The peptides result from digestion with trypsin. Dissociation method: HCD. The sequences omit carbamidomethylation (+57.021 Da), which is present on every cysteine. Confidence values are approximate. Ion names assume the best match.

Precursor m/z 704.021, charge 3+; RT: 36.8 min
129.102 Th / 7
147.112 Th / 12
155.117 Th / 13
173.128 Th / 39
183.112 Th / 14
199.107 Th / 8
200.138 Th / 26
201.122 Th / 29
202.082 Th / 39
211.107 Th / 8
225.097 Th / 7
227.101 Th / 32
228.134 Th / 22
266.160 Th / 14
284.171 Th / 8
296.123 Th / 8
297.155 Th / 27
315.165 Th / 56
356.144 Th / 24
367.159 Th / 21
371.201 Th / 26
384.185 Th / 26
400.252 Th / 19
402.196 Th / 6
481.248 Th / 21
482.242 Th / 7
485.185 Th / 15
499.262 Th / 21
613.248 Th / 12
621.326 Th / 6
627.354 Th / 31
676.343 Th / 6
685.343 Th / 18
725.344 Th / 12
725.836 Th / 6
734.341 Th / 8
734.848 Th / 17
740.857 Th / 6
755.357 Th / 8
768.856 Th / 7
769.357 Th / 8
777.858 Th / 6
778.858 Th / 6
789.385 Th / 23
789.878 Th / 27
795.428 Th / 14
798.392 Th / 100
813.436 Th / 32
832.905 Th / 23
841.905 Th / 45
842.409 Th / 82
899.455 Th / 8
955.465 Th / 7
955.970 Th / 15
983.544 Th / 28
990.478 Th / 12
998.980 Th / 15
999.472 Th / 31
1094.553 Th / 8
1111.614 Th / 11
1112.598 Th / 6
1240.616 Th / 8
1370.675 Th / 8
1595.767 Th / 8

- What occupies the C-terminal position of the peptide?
  K, lysine.

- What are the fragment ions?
  147.112 (y1), 284.171 (y2), 371.201 (y3), 499.262 (y4), 627.354 (y5), 813.436 (y6), 983.544 (y8), 1111.614 (y9), 685.343 (y11++), 1595.767 (y13), 798.392 (y13++), 841.905 (y14++), 955.465 (y16++), 998.980 (y17++), 201.122 (b2), 315.165 (b3), 999.472 (b9), 129.102 (y1-H2O), 266.160 (y2-H2O), 481.248 (y4-H2O), 482.242 (y4-NH3), 795.428 (y6-H2O), 1094.553 (y9-NH3), 676.343 (y11-H2O++), 740.857 (y12-H2O++), 789.385 (y13-H2O++), 789.878 (y13-NH3++), 832.905 (y14-H2O++), 990.478 (y17-NH3++), 183.112 (b2-H2O), 297.155 (b3-H2O), 173.128 (a2), 199.107 (internal PE-CO), 200.138 (internal NL-CO), 202.082 (internal SN), 225.097 (internal SH), 227.101 (internal PE), 228.134 (internal NL), 356.144 (internal PEE), 402.196 (internal SNLS), 485.185 (internal PEEE), 613.248 (internal PEEEQ), 842.409 (y14++ M+1), 955.970 (y16++ M+1)

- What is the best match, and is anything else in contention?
  ISNLSPEEEQGLWKQSHK, almost certain, 99%

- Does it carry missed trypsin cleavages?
  1 found, after K14.

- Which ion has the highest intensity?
  The annotation at m/z 798.392 is y13++, which stands for the last 13 residues (PEEEQGLWKQSHK), charge 2+.

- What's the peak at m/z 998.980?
  The ion at m/z 998.980 is y17++, corresponding to the last 17 residues (SNLSPEEEQGLWKQSHK), charge 2+.

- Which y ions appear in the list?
  y1, y2, y3, y4, y5, y6, y8, y9, y11, y13, y14, y16 and y17.